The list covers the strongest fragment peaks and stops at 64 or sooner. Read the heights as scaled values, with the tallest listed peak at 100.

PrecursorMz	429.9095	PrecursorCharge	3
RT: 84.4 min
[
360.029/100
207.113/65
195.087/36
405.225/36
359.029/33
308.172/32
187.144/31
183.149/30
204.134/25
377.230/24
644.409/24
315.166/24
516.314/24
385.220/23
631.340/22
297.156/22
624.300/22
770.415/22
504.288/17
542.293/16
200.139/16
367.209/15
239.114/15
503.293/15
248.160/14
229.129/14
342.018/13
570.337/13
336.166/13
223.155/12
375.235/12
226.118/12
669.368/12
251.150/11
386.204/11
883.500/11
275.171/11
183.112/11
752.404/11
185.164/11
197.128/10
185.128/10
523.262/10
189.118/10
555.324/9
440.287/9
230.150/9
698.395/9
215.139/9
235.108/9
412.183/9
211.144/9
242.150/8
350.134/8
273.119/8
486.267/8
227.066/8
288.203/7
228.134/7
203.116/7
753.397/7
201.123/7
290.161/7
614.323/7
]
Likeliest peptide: PIGHITNGIHTK
Chance of being right: 99%
Modifications: none | Elemental formula: C57H94N18O16 | Calculated monoisotopic mass: 1286.7095 Da | Share of listed intensity explained: 22% | From protein: Glycogen phosphorylase family protein (CT1596, Q8KC30) | Residues: 390-401 | Species: Chlorobaculum tepidum
Assigned peaks:
m/z 405.225: b4
m/z 183.149: a2
m/z 377.230: a4
m/z 385.220: y3
m/z 770.415: y7
m/z 367.209: y3-H2O
m/z 248.160: y2
m/z 669.368: y6
m/z 883.500: y8
m/z 752.404: y7-H2O
m/z 555.324: y5
m/z 230.150: y2-H2O
m/z 211.144: b2
m/z 203.116: b4(2+)

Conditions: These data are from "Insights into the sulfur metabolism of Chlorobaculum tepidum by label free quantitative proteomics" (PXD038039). Sample from Chlorobaculum tepidum TLS. Sample conditions: material: whole cell lysate; time: 40 hours post incubation. The digesting enzyme was trypsin. Fragmentation technique: HCD.